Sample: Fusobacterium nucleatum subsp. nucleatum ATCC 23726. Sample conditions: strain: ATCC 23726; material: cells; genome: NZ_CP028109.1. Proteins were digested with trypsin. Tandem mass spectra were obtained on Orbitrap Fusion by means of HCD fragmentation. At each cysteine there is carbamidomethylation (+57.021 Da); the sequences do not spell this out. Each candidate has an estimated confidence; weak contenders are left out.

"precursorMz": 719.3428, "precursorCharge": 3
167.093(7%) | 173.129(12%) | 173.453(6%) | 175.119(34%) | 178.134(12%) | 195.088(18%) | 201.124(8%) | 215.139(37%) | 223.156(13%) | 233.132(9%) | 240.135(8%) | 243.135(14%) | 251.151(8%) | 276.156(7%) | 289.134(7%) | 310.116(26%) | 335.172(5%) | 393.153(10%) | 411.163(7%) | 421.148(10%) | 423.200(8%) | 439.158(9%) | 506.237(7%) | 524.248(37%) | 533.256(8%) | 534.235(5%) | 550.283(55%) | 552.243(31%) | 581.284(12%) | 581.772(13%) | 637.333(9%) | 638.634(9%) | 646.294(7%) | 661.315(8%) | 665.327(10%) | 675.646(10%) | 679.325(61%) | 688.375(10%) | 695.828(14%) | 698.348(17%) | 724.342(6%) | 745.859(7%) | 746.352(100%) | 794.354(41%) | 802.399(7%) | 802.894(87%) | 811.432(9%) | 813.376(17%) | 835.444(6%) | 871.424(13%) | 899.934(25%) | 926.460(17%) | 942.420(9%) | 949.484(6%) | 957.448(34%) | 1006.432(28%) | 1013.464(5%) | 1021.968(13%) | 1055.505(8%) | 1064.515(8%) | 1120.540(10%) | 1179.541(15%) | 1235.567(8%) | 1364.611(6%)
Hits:
1) LEDGHITVERPN[Deamidated]DEPFMR (prob. 0.99)
Modifications: deamidation on N12
Formula: C92H142N26O32S
Theoretical neutral mass: 2155.0004 Da
Precursor error: +2.9 ppm
Bonds covered: 14 of 17
Taxon: Fusobacterium nucleatum
Neutral mass: 2155.007 Da
Residues the ladder does not order: P11-N12, P15-M17
Peak assignments: 167.09 GH-CO internal; 173.13 TV-CO internal; 175.12 y1; 195.09 GH internal; 201.12 TV internal; 215.14 a2; 223.16 HI-CO internal; 243.14 b2; 251.15 HI internal; 289.13 y2-NH3; 310.12 DGH internal; 423.20 DGHI internal; 439.16 EDGH internal; 524.25 a5; 533.26 y4-NH3; 534.24 b5-H2O; 550.28 y4; 552.24 b5; 581.77 y9++; 637.33 a6; 638.63 y16+++; 646.29 y10++; 661.32 y5-H2O; 665.33 b6; 679.33 y5; 695.83 y11++; 746.35 y12++; 794.35 y6; 802.89 y13++; 871.42 y14++; 899.93 y15++; 957.45 y16++; 1006.43 y8; 1013.46 y17-NH3++; 1021.97 y17++